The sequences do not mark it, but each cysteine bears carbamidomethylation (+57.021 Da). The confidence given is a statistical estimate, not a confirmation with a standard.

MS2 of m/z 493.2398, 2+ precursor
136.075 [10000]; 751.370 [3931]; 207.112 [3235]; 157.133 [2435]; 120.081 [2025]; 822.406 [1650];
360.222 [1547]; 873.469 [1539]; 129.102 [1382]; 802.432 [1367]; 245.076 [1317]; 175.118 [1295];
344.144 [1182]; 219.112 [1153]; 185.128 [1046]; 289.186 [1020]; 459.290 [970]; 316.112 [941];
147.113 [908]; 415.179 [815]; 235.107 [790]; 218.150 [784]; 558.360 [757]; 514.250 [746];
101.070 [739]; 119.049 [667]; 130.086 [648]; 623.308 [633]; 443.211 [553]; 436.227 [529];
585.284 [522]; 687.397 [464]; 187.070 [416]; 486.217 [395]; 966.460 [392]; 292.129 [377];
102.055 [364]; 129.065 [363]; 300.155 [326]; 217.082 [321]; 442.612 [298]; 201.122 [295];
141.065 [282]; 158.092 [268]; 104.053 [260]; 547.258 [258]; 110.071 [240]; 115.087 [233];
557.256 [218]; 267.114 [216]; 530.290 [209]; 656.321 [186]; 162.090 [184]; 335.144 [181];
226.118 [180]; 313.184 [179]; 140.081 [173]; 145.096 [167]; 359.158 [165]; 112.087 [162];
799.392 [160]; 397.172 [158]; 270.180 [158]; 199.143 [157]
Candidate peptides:
- YAGAETFAR: 99%
Molecular formula: C44H64N12O14 | Monoisotopic mass: 984.4665 Da | Error: -1.5 ppm | Bond coverage: 5 of 8 | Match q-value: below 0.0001 | From protein: Enolase (eno, A0AA87NK67) | Protein positions: 421-429 | Neutral mass: 984.465 Da
Ions assigned: 175.12 [y(1)], 623.31 [y(5)], 751.37 [y(7)], 822.41 [y(8)], 235.11 [b(2)], 292.13 [b(3)], 158.09 [y(1)-NH3], 207.11 [a(2)], 101.07 [int AG-CO], 129.07 [int AG], 219.11 [int FA], 102.06 [Imm-E], 112.09 [Imm-R-NH3], 120.08 [Imm-F], 136.08 [Imm-Y]
Likely interfering peptide: IADEVVAAAK, 2+, precursor 493.78. Ions: 147.11 [y(1)], 185.13 [b(2)], 218.15 [y(2)], 289.19 [y(3)], 300.16 [b(3)], 360.22 [y(4)], 459.29 [y(5)], 558.36 [y(6)], 687.40 [y(7)], 802.43 [y(8)], 873.47 [y(9)]

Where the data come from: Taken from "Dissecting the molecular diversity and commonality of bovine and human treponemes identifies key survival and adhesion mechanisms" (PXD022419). Sample details: material: cell pellet. Peptides were generated by digestion with trypsin. Acquisition was done on Q Exactive.